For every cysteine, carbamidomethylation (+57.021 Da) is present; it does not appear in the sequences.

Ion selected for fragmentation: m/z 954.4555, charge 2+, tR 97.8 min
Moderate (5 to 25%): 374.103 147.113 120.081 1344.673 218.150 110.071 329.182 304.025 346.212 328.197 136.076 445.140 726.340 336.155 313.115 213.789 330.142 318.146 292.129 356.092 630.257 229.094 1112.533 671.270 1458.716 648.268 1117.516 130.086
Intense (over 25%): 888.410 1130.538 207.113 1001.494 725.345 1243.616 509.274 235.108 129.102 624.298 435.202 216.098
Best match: SFTNNTLEIYTDYQAK (secure, 99%)
PTMs: none | Calculated monoisotopic mass: 1906.8949 Da | Share of listed intensity explained: 81% | Backbone bonds with an ion: 14 of 15 | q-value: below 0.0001 | Source protein: Riboflavin synthase (ribC, A0AAI8QI26) | Residues: 14-29 | Taxon: Helicobacter cinaedi | Measured neutral mass: 1906.896 Da
Marked peaks: 888.410 = y7 | 1130.538 = y9 | 207.113 = a2 | 1001.494 = y8 | 725.345 = y6 | 1243.616 = y10 | 509.274 = y4 | 235.108 = b2 | 129.102 = y1-H2O | 624.298 = y5 | 216.098 = internal TN | 147.113 = y1 | 120.081 = imm(F) | 1344.673 = y11 | 218.150 = y2 | 329.182 = y3-NH3 | 346.212 = y3 | 328.197 = y3-H2O | 136.076 = imm(Y) | 336.155 = b3 | 330.142 = internal TNN | 318.146 = b3-H2O | 292.129 = internal YQ | 229.094 = internal NN | 1112.533 = y9-H2O | 1458.716 = y12 | 648.268 = b6-NH3 | 130.086 = y1-NH3

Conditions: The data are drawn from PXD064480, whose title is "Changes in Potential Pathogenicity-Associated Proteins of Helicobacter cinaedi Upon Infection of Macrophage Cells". Material from Helicobacter cinaedi CCUG 18818 = ATCC BAA-847 was analysed. Proteome of Helicobacter cinaedi strain BAA-847 was profiled under standard culture conditions and after 24 h infection of M1-type macrophages derived from donor blood, to find proteins linked to pathogenicity and foam cell formation. Experimental condition: strain: ATCC BAA-847. The peptides result from digestion with trypsin. Analysis was carried out on Q Exactive HF.